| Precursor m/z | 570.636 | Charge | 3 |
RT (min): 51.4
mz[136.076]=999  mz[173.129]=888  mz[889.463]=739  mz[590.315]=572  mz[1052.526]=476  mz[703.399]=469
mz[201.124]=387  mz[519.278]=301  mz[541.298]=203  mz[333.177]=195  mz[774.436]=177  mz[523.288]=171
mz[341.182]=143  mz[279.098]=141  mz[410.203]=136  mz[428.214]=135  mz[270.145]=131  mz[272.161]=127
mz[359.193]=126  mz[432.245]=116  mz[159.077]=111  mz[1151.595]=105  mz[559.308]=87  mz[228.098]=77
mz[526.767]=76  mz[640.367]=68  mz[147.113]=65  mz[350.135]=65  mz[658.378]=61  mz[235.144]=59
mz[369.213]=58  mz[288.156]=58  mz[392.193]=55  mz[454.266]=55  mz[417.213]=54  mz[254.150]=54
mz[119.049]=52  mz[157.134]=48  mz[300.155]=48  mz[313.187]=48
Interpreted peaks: 147.11 (y1 +K), 333.18 (y3 +GE), 432.25 (y4 +V), 519.28 (y5 +S), 590.32 (y6 +A), 703.40 (y7 +L), 774.44 (y8 +A), 889.46 (y9 +N[Deamidated]), 1052.53 (y10 +Y), 526.77 (y10^2+), 1151.60 (y11 +V), 201.12 (b2 +SL), 272.16 (b3 +A), 359.19 (b4 +S), 559.31 (b6 +SI), 658.38 (b7 +V), 254.15 (b3-H2O), 341.18 (b4-H2O), 428.21 (b5-H2O), 541.30 (b6-H2O), 640.37 (b7-H2O), 173.13 (a2), 159.08 (internal AS), 270.15 (internal SSI-H2O), 279.10 (internal YN[Deamidated]), 288.16 (internal SSI), 300.16 (internal N[Deamidated]AL), 350.14 (internal YN[Deamidated]A), 136.08 (imm Y)
Potential peptides:
* SLASSIVYN[Deamidated]ALASVGEK - secure, 99%
Chemical formula: C75H124N18O27; Theoretical neutral mass: 1708.8883 Da; Explained intensity: 90%; Bonds covered: 13 of 16; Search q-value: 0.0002; Protein match: Small ribosomal subunit protein uS7 (rpsG, P74229); Species: Synechocystis sp.

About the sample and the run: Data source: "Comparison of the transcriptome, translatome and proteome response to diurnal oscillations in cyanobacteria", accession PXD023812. The specimen is from Synechocystis sp. PCC 6803 substr. GT-I. Sample conditions: strain: PCC 6803 substrain GT-I; material: cells; medium: BG-11; setting: turbidostat photobioreactor, artificial day-night light regime, 7% CO2. For digestion, trypsin was used. Spectra were acquired by HCD fragmentation; the instrument was Q Exactive HF.